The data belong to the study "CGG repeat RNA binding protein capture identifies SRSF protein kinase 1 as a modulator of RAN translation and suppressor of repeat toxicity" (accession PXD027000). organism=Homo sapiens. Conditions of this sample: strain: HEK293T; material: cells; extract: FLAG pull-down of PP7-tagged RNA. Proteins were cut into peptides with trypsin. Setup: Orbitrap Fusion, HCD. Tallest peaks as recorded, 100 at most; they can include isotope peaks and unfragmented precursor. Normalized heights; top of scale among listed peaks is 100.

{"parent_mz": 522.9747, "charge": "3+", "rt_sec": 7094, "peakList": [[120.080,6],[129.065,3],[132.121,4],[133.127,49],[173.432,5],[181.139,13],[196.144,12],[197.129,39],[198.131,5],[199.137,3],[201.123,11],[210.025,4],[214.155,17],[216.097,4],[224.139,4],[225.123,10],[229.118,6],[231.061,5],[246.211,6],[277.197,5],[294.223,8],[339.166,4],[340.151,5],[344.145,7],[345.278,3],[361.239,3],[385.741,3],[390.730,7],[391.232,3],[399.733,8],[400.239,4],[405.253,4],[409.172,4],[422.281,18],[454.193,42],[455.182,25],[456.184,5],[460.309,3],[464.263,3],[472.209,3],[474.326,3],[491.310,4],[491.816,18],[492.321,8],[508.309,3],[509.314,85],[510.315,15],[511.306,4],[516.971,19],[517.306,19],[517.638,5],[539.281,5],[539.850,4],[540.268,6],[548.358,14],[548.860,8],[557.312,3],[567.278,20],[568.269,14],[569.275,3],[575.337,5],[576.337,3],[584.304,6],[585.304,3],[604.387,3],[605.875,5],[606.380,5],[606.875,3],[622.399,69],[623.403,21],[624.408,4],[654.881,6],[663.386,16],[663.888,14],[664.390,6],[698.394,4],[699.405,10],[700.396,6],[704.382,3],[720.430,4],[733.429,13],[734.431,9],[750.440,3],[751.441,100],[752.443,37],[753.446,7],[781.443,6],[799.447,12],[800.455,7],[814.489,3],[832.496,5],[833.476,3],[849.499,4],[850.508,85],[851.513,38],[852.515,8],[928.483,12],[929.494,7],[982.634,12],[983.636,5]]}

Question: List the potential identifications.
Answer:
* QLDDLK(+4)VELSQLR(+6), probability 99%

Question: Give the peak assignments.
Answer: [(181.139, "y1"), (201.123, "internal LS"), (214.155, "a2"), (216.097, "internal SQ"), (224.139, "b2-H2O"), (225.123, "b2-NH3"), (229.118, "internal LD"), (231.061, "internal DD"), (246.211, "internal LK(+4)"), (277.197, "y2-NH3"), (294.223, "y2"), (339.166, "b3-H2O"), (340.151, "b3-NH3"), (344.145, "internal LDD"), (345.278, "internal LK(+4)V"), (361.239, "internal DLK(+4)"), (399.733, "b7-H2O^2"), (400.239, "b7-H2O^2 iso1"), (405.253, "y3-NH3"), (422.281, "y3"), (454.193, "b4-H2O"), (460.309, "internal DLK(+4)V"), (464.263, "b8-H2O^2"), (472.209, "b4"), (491.816, "y8^2"), (492.321, "y8^2 iso1"), (509.314, "y4"), (510.315, "y4 iso1"), (516.971, "prec-H2O^3"), (517.306, "prec-H2O^3 iso1"), (517.638, "prec-H2O^3 iso2"), (539.850, "y9-NH3^2"), (548.358, "y9^2"), (548.860, "y9^2 iso1"), (567.278, "b5-H2O"), (604.387, "y5-H2O"), (605.875, "y10^2"), (606.380, "y10^2 iso1"), (622.399, "y5"), (623.403, "y5 iso1"), (624.408, "y5 iso2"), (663.386, "y11^2"), (663.888, "y11^2 iso1"), (664.390, "y11^2 iso2"), (733.429, "y6-H2O"), (734.431, "y6-H2O iso1"), (751.441, "y6"), (752.443, "y6 iso1"), (753.446, "y6 iso2"), (799.447, "b7-NH3"), (800.455, "b7-NH3 iso1"), (832.496, "y7-H2O"), (833.476, "y7-NH3"), (850.508, "y7"), (851.513, "y7 iso1"), (852.515, "y7 iso2"), (928.483, "b8-NH3"), (929.494, "b8-NH3 iso1"), (982.634, "y8"), (983.636, "y8 iso1")]

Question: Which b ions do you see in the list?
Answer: b4.

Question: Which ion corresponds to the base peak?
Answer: The ion observed at m/z 751.441 is y6. It represents the last 6 residues (ELSQLR), charge 1+.